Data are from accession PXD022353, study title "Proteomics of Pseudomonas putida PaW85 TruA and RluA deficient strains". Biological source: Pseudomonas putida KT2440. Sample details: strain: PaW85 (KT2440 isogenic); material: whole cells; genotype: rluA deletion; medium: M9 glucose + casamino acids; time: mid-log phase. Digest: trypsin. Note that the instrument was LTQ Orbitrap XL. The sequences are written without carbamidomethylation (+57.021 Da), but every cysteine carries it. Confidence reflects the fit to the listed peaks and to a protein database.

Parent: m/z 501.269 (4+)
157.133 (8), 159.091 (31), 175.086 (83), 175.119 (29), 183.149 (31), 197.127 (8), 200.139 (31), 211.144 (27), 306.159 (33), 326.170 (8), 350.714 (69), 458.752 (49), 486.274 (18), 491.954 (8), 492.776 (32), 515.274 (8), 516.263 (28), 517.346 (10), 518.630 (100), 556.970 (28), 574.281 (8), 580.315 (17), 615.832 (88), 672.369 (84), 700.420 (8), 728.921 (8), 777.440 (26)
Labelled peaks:
159.09,W immonium
175.12,y1
183.15,internal PL-CO
200.14,internal AK
211.14,internal PL
306.16,a2
326.17,internal DPL
350.71,y6 2+
458.75,y8 2+
486.27,b8 2+
516.26,y9 2+
518.63,y14 3+
556.97,y15 3+
580.32,y10 2+
615.83,y11 2+
672.37,y12 2+
700.42,y6
728.92,y13 2+
777.44,y14 2+
Top candidate: FWDPLLAKDTN(deam)GALQRR
Estimated confidence: 98%
Modified residues: deamidation on N11 | Formula: C90H140N26O26 | Monoisotopic mass: 2001.0432 Da | Cleavages seen: 10 of 16 | Protein's organism: Pseudomonas putida | Measured neutral mass: 2001.047 Da